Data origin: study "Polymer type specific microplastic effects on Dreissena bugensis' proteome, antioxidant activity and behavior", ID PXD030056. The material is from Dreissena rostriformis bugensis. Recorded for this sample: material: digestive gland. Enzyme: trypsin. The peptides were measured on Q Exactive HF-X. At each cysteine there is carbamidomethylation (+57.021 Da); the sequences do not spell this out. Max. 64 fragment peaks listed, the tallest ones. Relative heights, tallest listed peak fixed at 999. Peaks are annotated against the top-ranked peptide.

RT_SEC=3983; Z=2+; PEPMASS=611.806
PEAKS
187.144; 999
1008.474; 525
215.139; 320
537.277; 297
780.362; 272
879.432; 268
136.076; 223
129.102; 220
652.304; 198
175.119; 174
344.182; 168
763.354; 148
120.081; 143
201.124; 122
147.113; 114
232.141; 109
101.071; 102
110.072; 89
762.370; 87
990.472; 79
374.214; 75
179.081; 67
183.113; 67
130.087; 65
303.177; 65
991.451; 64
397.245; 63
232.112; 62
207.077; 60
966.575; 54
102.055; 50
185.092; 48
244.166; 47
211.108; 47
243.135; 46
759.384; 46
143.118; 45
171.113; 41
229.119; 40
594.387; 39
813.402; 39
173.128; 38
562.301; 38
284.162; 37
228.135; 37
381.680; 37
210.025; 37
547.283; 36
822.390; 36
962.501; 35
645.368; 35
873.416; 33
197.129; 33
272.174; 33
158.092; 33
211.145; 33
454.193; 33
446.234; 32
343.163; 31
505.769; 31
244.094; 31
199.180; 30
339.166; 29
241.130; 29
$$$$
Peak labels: none made
Sequence: no reliable match